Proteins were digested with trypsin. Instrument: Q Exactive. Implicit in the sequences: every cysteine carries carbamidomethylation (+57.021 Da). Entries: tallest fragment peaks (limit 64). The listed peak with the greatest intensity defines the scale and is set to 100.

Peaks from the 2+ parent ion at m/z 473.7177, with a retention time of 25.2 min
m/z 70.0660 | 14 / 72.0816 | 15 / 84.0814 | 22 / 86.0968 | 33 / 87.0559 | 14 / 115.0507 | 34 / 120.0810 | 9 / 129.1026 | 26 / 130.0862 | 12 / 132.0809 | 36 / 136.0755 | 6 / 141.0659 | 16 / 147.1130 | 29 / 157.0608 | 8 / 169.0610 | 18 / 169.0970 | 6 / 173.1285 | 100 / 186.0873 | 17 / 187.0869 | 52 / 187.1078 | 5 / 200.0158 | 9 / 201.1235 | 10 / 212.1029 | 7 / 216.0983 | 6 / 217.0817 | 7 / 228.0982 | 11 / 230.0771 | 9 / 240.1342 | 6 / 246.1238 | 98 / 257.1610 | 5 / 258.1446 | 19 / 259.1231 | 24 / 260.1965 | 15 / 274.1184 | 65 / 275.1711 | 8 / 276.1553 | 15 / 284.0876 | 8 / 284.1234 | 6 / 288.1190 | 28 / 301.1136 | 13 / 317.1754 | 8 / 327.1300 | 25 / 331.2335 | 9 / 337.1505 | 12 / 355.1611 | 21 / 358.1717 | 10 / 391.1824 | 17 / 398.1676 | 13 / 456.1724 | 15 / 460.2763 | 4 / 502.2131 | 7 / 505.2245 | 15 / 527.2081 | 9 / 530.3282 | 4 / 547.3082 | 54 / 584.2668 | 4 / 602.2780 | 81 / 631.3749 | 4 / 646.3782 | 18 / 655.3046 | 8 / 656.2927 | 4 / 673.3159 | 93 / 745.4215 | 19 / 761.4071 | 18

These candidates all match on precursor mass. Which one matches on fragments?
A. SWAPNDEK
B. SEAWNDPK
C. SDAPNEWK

A; SWAPNDEK.

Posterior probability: 0.99
Fragment ions: 147.1130 (y1); 276.1553 (y2); 391.1824 (y3); 505.2245 (y4); 602.2780 (y5); 673.3159 (y6); 274.1184 (b2); 129.1026 (y1-H2O); 130.0862 (y1-NH3); 258.1446 (y2-H2O); 584.2668 (y5-H2O); 655.3046 (y6-H2O); 656.2927 (y6-NH3); 246.1238 (a2); 327.1300 (internal-PND); 398.1676 (internal-APND); 456.1724 (internal-PNDE); 70.0660 (immonium P); 84.0814 (immonium K-NH3); 87.0559 (immonium N)
Probable second peptide in the scan: ANDVSEAIK, charge 2, m/z 473.75; its peaks: 186.0873 (b2); 260.1965 (y2); 301.1136 (b3); 331.2335 (y3); 460.2763 (y4); 547.3082 (y5); 646.3782 (y6); 761.4071 (y7)